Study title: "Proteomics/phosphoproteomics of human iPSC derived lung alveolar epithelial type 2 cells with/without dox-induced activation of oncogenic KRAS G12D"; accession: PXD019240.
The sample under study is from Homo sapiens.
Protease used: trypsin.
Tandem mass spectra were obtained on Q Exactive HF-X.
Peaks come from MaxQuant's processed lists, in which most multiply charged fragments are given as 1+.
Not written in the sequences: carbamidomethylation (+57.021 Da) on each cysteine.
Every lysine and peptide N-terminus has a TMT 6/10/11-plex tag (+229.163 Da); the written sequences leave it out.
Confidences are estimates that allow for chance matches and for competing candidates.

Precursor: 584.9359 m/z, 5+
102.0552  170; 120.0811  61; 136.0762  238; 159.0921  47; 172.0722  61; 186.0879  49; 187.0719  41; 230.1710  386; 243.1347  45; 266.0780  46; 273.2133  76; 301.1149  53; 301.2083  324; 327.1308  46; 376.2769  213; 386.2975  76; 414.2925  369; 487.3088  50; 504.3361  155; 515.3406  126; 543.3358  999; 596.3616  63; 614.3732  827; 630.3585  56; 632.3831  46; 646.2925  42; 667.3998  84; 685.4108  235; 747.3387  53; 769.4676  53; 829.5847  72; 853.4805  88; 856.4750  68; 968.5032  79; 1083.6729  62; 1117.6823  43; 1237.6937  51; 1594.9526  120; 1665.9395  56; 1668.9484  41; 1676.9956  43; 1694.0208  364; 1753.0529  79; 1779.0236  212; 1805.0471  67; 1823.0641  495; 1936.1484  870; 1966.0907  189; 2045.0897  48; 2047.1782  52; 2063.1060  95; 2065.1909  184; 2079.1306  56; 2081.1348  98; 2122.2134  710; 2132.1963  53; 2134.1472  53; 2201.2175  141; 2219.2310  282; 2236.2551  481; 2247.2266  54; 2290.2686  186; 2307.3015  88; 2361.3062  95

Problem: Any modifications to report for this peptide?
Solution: Negative.

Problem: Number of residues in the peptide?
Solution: Number of residues: 19.

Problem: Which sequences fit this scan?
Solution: ALEAANGELEVKIRDWYQK
Estimated confidence: secure

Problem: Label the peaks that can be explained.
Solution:
* 543.3358 = b3
* 1936.1484 = y11
* 614.3732 = b4
* 2122.2134 = y13
* 1823.0641 = y10
* 2236.2551 = y14
* 230.1710 = whole tag
* 414.2925 = b2
* 1694.0208 = y9
* 301.2083 = b1
* 2219.2310 = y14-NH3
* 136.0762 = Y immonium
* 685.4108 = b5
* 376.2769 = y1
* 2290.2686 = y15-NH3
* 2065.1909 = y12
* 102.0552 = E immonium
* 504.3361 = y2
* 515.3406 = a3
* 1594.9526 = y8
* 2361.3062 = y16-NH3
* 853.4805 = y4
* 2307.3015 = y15
* 667.3998 = y3
* 968.5032 = y5
* 386.2975 = a2
* 273.2133 = a1
* 856.4750 = b7
* 1805.0471 = y10-H2O
* 596.3616 = b4-H2O
* 172.0722 = int(NG)
* 301.1149 = int(NGE)
* 2047.1782 = y12-H2O
* 1237.6937 = y7
* 487.3088 = y2-NH3
* 186.0879 = int(AN)
* 159.0921 = W immonium
* 243.1347 = int(LE)
* 1676.9956 = y9-NH3
* 187.0719 = int(GE)

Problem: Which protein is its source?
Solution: Keratin, type I cytoskeletal 19 (KRT19, P08727), residues 100 to 118.

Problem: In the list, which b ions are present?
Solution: b1, b2, b3, b4, b5 and b7.